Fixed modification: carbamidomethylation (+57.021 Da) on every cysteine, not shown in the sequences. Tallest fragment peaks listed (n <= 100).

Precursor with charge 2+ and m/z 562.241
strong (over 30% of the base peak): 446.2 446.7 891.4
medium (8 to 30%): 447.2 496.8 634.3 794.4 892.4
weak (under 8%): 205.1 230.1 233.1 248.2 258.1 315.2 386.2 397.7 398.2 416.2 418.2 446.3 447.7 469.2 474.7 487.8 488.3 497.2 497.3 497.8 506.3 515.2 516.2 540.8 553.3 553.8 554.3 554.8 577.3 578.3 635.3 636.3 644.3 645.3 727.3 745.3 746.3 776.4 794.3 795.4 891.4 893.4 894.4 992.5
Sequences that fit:
  MTPCGAEETK, probability 99%
Modifications: only the fixed ones
Bond coverage: 7 of 9
Precursor neutral mass: 1122.467 Da
Fragment matches: y2 at 248.2, y4 at 506.3, y5 at 577.3, y6 at 634.3, y7 at 794.4, y8 at 891.4, y8^2 at 446.2, y9 at 992.5, y9^2 at 496.8, b2 at 233.1, y4-H2O at 488.3, y7-H2O at 776.4, a2 at 205.1, p-H2O^2 at 553.3, y6 iso1 at 635.3, y7 iso1 at 795.4, y8 iso1 at 892.4

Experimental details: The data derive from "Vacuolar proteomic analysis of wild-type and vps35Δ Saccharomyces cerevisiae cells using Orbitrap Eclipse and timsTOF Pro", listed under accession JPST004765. Material from Saccharomyces cerevisiae was analysed. The sample: strain: BY4741; material: isolated vacuoles; genotype: vps35 deletion; time: stationary phase. The protein sample was treated with trypsin for digestion. Fragment masses are of low resolution, good to about 0.5 m/z.